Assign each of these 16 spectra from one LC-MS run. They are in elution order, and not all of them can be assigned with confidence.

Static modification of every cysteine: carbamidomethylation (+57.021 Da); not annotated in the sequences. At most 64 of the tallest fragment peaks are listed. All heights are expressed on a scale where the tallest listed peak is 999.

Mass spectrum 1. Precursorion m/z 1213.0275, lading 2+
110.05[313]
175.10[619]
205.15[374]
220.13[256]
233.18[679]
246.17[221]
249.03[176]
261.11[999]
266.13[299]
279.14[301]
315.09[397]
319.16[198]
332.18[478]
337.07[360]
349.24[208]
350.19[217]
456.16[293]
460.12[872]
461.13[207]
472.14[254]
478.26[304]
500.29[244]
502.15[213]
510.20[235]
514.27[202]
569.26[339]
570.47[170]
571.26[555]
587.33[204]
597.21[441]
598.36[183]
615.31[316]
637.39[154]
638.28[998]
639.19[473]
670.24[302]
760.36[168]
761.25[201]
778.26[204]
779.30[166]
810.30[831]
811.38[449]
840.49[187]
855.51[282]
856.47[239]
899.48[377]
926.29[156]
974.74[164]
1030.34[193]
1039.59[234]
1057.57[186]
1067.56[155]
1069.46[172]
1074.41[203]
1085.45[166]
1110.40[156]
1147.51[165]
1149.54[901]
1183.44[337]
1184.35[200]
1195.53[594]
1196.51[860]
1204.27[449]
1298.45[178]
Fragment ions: immonium H 110.05; y(1) 175.10; y(2) 246.17; b(2)-H2O 261.11; b(2) 279.14; b(3)-H2O 332.18; b(3) 350.19; b(4)-H2O 460.12; b(4) 478.26; y(4) 510.20; a(5) 587.33; b(5)-H2O 597.21; b(5)-H2O 13C 598.36; b(5) 615.31; y(5) 638.28; y(5) 13C 639.19; b(6)-H2O 760.36; b(6)-NH3 761.25; b(6) 778.26; y(7) 810.30; y(7) 13C 811.38; y(10) 1069.46; y(19)^2+ 1074.41; b(9)-NH3 1110.40; y(11) 1183.44; y(11) 13C 1184.35; precursor-H2O^2+ 1204.27; y(12) 1298.45
Candidates:
* [+42.0106]-VHAQHYFSDDNGSDGDKTYAR [0.75]

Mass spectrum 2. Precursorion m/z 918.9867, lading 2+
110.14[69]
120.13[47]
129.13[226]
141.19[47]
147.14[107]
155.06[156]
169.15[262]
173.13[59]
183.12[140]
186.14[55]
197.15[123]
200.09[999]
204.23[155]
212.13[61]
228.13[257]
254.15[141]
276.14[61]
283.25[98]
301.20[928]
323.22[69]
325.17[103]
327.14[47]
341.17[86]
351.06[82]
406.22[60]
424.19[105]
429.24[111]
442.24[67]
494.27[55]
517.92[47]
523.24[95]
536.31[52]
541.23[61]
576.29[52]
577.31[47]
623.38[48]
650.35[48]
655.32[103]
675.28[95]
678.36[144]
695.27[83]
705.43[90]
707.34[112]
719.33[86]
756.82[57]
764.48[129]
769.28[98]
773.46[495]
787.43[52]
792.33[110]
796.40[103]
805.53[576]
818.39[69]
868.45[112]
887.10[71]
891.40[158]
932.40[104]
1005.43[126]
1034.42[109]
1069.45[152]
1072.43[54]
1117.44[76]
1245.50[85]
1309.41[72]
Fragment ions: immonium H 110.14; y(1)-H2O 129.13; y(1) 147.14; y(2)-H2O 186.14; a(2) 200.09; y(2) 204.23; b(2) 228.13; y(3)-H2O 283.25; y(3) 301.20; b(3) 325.17; b(4)-H2O 406.22; b(4) 424.19; y(4) 429.24; y(5) 576.29; y(13)^2+ 707.34; y(6) 719.33; y(14)^2+ 756.82; y(15)-H2O^2+ 796.40; y(15)^2+ 805.53; y(7) 818.39; y(8) 932.40; y(9) 1069.45
Candidates:
* NIPVGSTVHNVE[+14.0157]M[+15.9949]KPGK [0.85]
Bonds covered: 12 of 16
Stretches of unproven order: N1-I2, G5-V8

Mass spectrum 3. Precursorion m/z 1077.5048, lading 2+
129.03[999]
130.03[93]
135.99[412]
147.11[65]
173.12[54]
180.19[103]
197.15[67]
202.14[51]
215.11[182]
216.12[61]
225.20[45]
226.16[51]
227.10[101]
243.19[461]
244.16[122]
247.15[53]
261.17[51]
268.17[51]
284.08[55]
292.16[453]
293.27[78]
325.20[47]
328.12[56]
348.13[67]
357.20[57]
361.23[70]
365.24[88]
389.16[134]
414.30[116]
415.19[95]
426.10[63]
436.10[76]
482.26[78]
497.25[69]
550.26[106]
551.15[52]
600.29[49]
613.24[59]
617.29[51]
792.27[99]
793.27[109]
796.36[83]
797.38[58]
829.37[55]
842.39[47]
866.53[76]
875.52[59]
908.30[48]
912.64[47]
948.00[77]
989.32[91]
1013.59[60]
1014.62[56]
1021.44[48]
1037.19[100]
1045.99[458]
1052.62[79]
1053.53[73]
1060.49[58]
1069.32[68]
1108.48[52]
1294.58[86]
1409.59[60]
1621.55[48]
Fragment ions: y(1)-H2O 129.03; immonium Y 135.99; y(1) 147.11; a(2) 215.11; b(2)-H2O 225.20; b(2) 243.19; y(2)-NH3 348.13; y(2) 365.24; b(3)-NH3 389.16; y(3) 436.10; y(4) 550.26; y(4) 13C 551.15; b(5)-H2O 613.24; y(6) 792.27
Candidates:
* ELYKPETGESLDNQNAW[+31.9898]K [0.40]

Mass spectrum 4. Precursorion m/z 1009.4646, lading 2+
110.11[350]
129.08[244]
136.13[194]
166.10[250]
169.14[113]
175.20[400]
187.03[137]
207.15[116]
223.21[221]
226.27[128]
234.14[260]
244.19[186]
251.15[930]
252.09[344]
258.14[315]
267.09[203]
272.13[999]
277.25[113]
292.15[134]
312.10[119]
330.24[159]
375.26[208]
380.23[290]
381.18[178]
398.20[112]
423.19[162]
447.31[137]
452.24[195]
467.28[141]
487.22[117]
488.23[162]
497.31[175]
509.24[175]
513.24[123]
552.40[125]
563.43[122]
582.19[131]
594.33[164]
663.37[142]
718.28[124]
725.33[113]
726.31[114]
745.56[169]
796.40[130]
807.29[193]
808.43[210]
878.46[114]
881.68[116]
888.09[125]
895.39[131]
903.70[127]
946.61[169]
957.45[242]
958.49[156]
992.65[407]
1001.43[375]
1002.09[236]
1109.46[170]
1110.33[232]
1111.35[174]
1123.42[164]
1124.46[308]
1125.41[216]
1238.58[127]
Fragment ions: immonium H 110.11; immonium Y 136.13; y(1) 175.20; a(2) 223.21; b(2) 251.15; y(3) 375.26; b(3) 380.23; b(4) 509.24; a(5) 552.40; y(6) 796.40; b(8) 895.39; b(9) 992.65; precursor-NH3^2+ 1001.43; y(9) 1123.42
Candidates:
* LHEEAMALPSE[+14.0157]EEYAER [0.20]
* LHEEAMALPSEEEYAE[+14.0157]R [0.05]

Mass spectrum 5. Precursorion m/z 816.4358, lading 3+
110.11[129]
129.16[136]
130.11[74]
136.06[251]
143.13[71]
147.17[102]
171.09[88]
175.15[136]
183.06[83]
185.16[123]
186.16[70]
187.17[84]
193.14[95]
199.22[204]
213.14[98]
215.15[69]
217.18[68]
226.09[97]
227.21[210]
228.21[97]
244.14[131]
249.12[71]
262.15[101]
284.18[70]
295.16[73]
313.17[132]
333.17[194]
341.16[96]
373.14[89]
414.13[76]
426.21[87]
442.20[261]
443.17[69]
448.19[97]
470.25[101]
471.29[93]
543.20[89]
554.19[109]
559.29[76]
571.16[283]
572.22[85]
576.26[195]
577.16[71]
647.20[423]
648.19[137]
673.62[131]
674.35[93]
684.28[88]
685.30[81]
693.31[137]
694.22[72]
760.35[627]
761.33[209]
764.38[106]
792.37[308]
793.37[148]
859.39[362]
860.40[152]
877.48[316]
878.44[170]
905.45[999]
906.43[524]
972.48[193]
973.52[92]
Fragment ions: y(1) 175.15; y(2) or b(5)^2+ 262.15; y(3) 333.17; b(4) 426.21; y(4) 448.19; b(11)-H2O^2+ 543.20; y(5)-NH3 559.29; y(5) 576.26; y(6) 647.20; y(6) 13C 648.19; b(13)^2+ 674.35; b(7) 693.31; b(7) 13C 694.22; y(7) 760.35; y(7) 13C 761.33; a(8) 764.38; b(8) 792.37; b(8) 13C 793.37; y(8) 859.39; y(8) 13C 860.40; a(9) or y(16)^2+ 877.48; b(9) 905.45; b(9) 13C 906.43; y(9) 972.48; y(9) 13C 973.52
Candidates:
* EGT[-18.0106]RPAVVIPTNEELVIAQDASR [0.65]
* E[-18.0106]GTRPAVVIPTNEELVIAQDASR [0.05]
* EGTRPAVVIPT[-18.0106]NEELVIAQDASR [0.05]

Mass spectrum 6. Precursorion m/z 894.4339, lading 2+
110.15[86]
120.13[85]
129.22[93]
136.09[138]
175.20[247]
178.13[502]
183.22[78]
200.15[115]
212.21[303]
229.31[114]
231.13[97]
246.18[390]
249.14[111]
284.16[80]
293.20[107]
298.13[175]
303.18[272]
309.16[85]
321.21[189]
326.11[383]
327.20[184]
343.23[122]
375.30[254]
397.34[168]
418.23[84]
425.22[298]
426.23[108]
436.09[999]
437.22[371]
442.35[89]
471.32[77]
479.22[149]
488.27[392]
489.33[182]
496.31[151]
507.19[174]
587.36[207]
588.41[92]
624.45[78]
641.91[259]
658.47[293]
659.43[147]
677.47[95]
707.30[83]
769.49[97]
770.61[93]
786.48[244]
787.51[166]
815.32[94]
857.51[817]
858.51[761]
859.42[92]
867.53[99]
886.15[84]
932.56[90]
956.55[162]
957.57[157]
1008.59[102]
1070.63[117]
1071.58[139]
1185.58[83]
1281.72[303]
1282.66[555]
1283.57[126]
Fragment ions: immonium Y 136.09; y(1) 175.20; a(1) 178.13; y(2) 246.18; a(2) 293.20; b(2)-H2O 303.18; b(2) 321.21; y(3) 375.30; b(3)-H2O 418.23; b(3) 436.09; b(3) 13C 437.22; y(4)-NH3 471.32; a(4) 479.22; y(4) 488.27; b(4) 507.19; y(5) 587.36; y(5) 13C 588.41; y(6) 658.47; y(6) 13C 659.43; y(7)-NH3 769.49; y(7) 786.48; b(7)-NH3 815.32; y(8) 857.51; y(9) 956.55; y(10) 1070.63; y(12) 1281.72; b(12)-H2O 1282.66
Candidates:
* [+42.0106]-YDDAPNNVAQAVIEAR [0.75]

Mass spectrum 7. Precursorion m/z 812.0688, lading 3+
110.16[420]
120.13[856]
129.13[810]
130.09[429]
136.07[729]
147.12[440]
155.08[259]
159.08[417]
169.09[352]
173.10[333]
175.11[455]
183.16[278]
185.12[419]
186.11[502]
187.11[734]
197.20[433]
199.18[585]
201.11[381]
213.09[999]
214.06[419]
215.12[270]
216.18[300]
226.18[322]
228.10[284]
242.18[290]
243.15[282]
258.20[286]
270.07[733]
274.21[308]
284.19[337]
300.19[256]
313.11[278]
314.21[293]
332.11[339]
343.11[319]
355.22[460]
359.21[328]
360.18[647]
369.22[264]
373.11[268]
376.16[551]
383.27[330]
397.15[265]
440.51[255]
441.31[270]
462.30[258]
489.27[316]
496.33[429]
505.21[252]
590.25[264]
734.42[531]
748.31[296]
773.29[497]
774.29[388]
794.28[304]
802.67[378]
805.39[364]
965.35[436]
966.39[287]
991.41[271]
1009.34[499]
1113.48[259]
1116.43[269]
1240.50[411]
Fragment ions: immonium H 110.16; immonium F 120.13; y(1)-H2O 129.13; immonium Y 136.07; y(1) 147.12; b(2)-NH3 155.08; y(2)-H2O 228.10; y(3) 359.21; b(9)^2+ 441.31; b(10)^2+ 505.21; b(6)-H2O 590.25; y(6) 734.42; b(8) 794.28; y(7) 805.39; y(8) 965.35; y(8) 13C 966.39; b(10)-H2O 991.41; b(10) 1009.34
Candidates:
* NGSVHIDASQVNVFCAPYDLVK via the M+1 peak [0.90]
Bonds covered: 8 of 21
Stretches of unproven order: N1-A8, V11-F14, P17-D19, L20-V21

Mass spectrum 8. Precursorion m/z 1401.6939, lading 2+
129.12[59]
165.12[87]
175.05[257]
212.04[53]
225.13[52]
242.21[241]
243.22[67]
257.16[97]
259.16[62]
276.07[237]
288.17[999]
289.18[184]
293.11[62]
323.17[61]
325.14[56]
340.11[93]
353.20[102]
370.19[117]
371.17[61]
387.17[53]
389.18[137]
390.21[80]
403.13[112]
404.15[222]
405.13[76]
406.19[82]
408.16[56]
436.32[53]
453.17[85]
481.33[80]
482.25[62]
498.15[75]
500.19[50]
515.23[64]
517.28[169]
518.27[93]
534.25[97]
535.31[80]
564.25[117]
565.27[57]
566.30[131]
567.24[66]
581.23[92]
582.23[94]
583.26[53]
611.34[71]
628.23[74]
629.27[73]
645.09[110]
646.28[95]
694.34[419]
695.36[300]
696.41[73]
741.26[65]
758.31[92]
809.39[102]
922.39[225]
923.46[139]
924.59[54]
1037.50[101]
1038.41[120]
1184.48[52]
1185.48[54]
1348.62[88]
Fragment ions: y(1) 175.05; b(2)-NH3 225.13; b(2) 242.21; y(2) 288.17; b(3) 389.18; y(3) 403.13; b(4)-NH3 500.19; b(4) 517.28; y(4) 566.30; y(4) 13C 567.24; b(5)-NH3 628.23; y(5) 694.34; b(6)-NH3 741.26; b(6) 758.31; y(6) 809.39; y(7) 922.39; y(7) 13C 923.46; y(8) 1037.50; y(9) 1184.48
Candidates:
* LQM[+15.9949]QQLQQN[+0.9840]NIVYFDLDKYDIR [0.25]
* LQM[+15.9949]QQLQQ[+0.9840]NNIVYFDLDKYDIR [0.20]
* LQM[+15.9949]QQLQ[+0.9840]QNNIVYFDLDKYDIR [0.15]
* LQM[+15.9949]QQLQQNN[+0.9840]IVYFDLDKYDIR [0.10]

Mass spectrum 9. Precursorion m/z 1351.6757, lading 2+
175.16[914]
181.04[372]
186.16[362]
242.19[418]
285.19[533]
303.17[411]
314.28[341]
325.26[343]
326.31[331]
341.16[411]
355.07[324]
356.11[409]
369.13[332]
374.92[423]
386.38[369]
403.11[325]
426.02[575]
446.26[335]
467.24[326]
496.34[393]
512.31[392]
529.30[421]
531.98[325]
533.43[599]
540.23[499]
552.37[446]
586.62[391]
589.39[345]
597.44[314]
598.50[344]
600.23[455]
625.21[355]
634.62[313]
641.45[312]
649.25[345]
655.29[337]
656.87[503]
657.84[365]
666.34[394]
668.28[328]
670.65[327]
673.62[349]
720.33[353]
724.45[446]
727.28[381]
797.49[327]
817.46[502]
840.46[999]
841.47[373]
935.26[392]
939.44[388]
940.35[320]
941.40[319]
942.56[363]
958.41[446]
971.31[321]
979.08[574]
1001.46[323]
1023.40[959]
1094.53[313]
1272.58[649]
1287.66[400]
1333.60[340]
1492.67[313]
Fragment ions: y(1) 175.16; b(2) 285.19; y(3) 303.17; b(3) 356.11; y(6) 649.25; y(7) 720.33; b(7) 727.28; b(8) 840.46; b(8) 13C 841.47; b(9) 939.44; y(13) 1272.58; y(15) 1492.67
Candidates:
* FHANEAGIVAQ[+0.9840]AGYPAAVTIATNMAGR [0.70]
* FHAN[+0.9840]EAGIVAQAGYPAAVTIATNMAGR [0.15]
* FHANEAGIVAQAGYPAAVTIATNMAGR via the M+1 peak [0.05]

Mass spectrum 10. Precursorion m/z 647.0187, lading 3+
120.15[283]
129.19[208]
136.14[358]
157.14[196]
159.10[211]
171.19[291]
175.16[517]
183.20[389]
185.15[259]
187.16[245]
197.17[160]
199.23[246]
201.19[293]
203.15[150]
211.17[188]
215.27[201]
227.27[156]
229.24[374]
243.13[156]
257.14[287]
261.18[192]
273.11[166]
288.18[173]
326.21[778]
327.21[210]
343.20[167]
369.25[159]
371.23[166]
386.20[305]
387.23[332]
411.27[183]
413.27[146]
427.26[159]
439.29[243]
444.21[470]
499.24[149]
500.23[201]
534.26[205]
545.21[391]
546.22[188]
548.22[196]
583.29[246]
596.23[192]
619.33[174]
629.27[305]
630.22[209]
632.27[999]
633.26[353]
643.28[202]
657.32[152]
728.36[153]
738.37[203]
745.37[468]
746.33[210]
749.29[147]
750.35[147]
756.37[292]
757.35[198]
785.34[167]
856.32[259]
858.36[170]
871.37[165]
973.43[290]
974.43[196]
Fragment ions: y(1)-H2O 157.14; y(1) 175.16; a(2) 229.24; b(2) 257.14; y(2)-NH3 or y(5)^2+ 273.11; b(3) 386.20; y(3) 387.23; y(4) 444.21; b(4) 499.24; y(5) 545.21; y(5) 13C 546.22; y(6) 632.27; y(6) 13C 633.26; b(6) 657.32; y(7)-NH3 or a(7) 728.36; b(7)-H2O 738.37; y(7) 745.37; y(7) 13C 746.33; b(7) 756.37; y(8) 858.36; y(9) 973.43; y(9) 13C 974.43
Candidates:
* IE[+14.0157]ELTGVPIDIISTGPDR [0.45]
* IEE[+14.0157]LTGVPIDIISTGPDR [0.40]

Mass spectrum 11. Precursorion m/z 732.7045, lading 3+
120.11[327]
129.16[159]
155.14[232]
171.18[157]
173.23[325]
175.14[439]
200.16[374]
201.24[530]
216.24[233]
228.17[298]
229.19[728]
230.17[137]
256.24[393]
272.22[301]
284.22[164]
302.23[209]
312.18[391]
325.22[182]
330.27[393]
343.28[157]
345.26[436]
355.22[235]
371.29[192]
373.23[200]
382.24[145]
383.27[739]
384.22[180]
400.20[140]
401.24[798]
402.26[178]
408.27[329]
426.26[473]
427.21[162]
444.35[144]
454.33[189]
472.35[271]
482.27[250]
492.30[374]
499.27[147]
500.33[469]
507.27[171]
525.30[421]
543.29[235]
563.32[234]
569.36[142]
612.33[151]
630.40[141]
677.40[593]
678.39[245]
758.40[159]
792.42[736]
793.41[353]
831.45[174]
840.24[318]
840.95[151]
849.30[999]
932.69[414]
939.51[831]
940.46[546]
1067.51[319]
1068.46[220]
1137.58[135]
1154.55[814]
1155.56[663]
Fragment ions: immonium F 120.11; y(3)^2+ 173.23; y(1) 175.14; a(2) or b(4)^2+ 201.24; b(2) 229.19; a(3) 302.23; b(3)-H2O 312.18; b(3) 330.27; y(3) 345.26; a(4) 373.23; b(4)-H2O 383.27; b(4) 401.24; b(4) 13C 402.26; b(10)^2+ or a(5) 472.35; b(5)-H2O 482.27; y(4) 492.30; b(5) 500.33; y(5) 563.32; y(6) 677.40; y(6) 13C 678.39; y(7) 792.42; y(7) 13C 793.41; y(16)^2+ 849.30; y(8) 939.51; y(8) 13C 940.46; y(9) 1067.51; y(9) 13C 1068.46; y(10)-NH3 1137.58; y(10) 1154.55; y(10) 13C 1155.56
Candidates:
* VQ[+0.9840]TAVPGTSTVSQFDNAFGIR [0.90]
Bonds covered: 13 of 20
Stretches of unproven order: V1-Q2, P6-V11, G19-I20

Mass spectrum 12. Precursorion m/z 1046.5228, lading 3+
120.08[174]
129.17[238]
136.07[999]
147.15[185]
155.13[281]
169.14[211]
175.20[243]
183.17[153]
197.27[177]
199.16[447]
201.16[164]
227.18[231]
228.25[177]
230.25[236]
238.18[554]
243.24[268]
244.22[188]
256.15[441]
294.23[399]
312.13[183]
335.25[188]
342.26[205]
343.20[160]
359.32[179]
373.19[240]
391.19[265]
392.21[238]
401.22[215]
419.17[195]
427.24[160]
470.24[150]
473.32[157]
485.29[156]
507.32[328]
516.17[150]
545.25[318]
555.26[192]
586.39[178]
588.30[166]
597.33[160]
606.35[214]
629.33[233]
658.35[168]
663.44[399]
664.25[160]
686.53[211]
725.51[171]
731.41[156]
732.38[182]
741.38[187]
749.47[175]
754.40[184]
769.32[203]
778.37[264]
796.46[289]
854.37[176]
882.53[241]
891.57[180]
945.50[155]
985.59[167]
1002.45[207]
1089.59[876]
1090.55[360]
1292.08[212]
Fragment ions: none
Candidates: no peptide assigned

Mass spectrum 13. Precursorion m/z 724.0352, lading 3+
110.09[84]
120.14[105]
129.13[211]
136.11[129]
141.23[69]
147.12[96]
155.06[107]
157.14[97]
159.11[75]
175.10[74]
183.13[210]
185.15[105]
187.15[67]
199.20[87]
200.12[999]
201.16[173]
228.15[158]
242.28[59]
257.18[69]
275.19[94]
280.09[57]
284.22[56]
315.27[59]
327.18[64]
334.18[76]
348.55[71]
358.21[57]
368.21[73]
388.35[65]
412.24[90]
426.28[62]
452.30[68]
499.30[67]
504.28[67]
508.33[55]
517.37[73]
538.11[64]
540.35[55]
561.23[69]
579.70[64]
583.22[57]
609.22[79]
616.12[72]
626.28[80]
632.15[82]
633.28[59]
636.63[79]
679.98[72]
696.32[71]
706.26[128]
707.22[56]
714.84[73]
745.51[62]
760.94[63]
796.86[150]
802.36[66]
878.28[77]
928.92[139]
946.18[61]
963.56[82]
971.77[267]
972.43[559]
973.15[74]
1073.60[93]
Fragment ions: immonium H 110.09; immonium F 120.14; y(1)-H2O 129.13; immonium Y 136.11; y(1) 147.12; a(2) 200.12; b(2) 228.15; y(2)-H2O 257.18; y(2) 275.19; b(3) 315.27; y(3) 388.35; y(4)-H2O 499.30; y(4) 517.37; b(5)-H2O 561.23; y(5) or b(6)-H2O 632.15; y(6) 745.51; y(13)^2+ 796.86; y(15)^2+ 928.92; y(16)^2+ 971.77; y(9) 1073.60
Candidates:
* NISTYAM[+31.9898]HFTNLLDELKK [0.85]
Bonds covered: 9 of 17
Stretches of unproven order: N1-I2, T4-Y5, A6-F9, T10-L12, L13-D14

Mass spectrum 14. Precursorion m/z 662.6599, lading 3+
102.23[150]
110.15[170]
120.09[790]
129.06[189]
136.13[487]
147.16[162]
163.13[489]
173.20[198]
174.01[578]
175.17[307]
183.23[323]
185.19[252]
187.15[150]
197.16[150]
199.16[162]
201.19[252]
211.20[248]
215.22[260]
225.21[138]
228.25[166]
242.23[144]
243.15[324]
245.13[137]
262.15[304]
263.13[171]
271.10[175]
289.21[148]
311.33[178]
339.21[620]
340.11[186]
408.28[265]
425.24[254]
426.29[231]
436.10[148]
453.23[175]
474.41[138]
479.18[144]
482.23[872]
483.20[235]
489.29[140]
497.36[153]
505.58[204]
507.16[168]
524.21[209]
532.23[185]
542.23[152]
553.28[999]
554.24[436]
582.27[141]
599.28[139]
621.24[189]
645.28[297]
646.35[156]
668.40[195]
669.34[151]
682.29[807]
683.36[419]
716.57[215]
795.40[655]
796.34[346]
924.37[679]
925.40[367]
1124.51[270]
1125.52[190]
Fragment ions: immonium F 120.09; immonium Y 136.13; a(1) 163.13; y(2)-NH3 245.13; y(2) 262.15; y(3) 425.24; b(3) 453.23; y(4) 482.23; y(4) 13C 483.20; b(4) 524.21; b(9)^2+ 532.23; y(5) 553.28; y(5) 13C 554.24; b(5) 621.24; y(6) 682.29; y(7) 795.40; y(7) 13C 796.34; y(8) 924.37; y(8) 13C 925.40; y(10) 1124.51; y(10) 13C 1125.52
Candidates:
* W[+3.9949]DFAPLQSLELEAGYSR [0.90]
Bonds covered: 11 of 16
Stretches of unproven order: W1-F3, L6-Q7, S8-L9, S16-R17

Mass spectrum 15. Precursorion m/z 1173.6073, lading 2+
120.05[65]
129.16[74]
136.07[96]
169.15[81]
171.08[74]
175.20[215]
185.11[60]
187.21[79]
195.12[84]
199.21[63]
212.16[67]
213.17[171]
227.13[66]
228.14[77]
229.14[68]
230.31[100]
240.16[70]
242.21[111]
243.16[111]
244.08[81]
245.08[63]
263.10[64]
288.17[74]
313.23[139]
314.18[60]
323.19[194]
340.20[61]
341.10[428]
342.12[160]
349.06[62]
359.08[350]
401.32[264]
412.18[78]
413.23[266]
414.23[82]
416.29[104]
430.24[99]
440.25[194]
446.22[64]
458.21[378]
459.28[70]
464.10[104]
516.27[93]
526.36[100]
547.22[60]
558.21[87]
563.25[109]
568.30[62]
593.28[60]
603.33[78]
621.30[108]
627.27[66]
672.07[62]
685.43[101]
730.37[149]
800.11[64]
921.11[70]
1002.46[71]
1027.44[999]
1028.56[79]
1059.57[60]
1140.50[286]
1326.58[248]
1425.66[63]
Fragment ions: immonium Y 136.07; y(1) 175.20; b(2)-H2O 213.17; y(2) 288.17; b(3)-H2O 341.10; b(3) 359.08; y(3) 401.32; a(4) 430.24; b(4)-H2O 440.25; b(4) 458.21; b(4) 13C 459.28; y(4) 516.27; a(5) 593.28; b(5)-H2O 603.33; b(5) 621.30; y(6) 730.37; b(9)-H2O 1002.46; y(9) 1027.44; y(9) 13C 1028.56; y(10) 1140.50; y(11) 1326.58; y(12) 1425.66
Candidates:
* [+42.0106]-STQVYGQDVWLPAETLDLIR [0.90]
Bonds covered: 12 of 19
Stretches of unproven order: S1-Q3, G6-D8, P12-E14, T15-L16

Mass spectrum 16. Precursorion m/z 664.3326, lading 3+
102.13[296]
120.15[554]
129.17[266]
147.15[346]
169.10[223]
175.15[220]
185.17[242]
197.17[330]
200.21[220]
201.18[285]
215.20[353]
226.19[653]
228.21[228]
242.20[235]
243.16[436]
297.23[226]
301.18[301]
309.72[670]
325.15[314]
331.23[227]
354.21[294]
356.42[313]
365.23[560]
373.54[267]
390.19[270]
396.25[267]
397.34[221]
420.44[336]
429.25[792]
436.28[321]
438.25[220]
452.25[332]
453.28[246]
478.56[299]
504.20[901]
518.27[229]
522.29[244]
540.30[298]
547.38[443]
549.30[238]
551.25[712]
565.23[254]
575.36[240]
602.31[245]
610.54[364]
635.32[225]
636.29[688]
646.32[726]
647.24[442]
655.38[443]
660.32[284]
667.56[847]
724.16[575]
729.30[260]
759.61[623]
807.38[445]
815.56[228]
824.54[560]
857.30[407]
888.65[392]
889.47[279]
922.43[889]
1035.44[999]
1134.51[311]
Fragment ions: immonium F 120.15; y(1)-H2O 129.17; y(1) 147.15; y(2)-H2O 200.21; y(2)-NH3 201.18; y(3) 331.23; b(3) 390.19; b(8)^2+ 478.56; b(4) 504.20; y(9)^2+ 518.27; y(5) 547.38; y(6) 660.32; b(6) 729.30; y(7) 807.38; b(7) 857.30; y(8) 922.43; y(9) 1035.44; y(10) 1134.51
Candidates:
* [+42.0106]-M[+15.9949]AENPQQVLDFLTDLAK [0.85]
Bonds covered: 11 of 16
Stretches of unproven order: M1-E3, P5-Q6, T13-D14, L15-A16

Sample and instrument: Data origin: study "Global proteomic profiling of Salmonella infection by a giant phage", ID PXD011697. The sample was sourced from Salmonella phage SPN3US. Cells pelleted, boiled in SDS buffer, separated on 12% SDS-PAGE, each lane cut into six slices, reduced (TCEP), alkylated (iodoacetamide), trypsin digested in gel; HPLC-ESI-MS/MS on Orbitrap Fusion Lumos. Sample conditions: material: cells; medium: M9CA medium with glucose. Protease for the digest: trypsin. The instrument in this experiment was Orbitrap Fusion Lumos. Fragment tolerance: 0.5 m/z.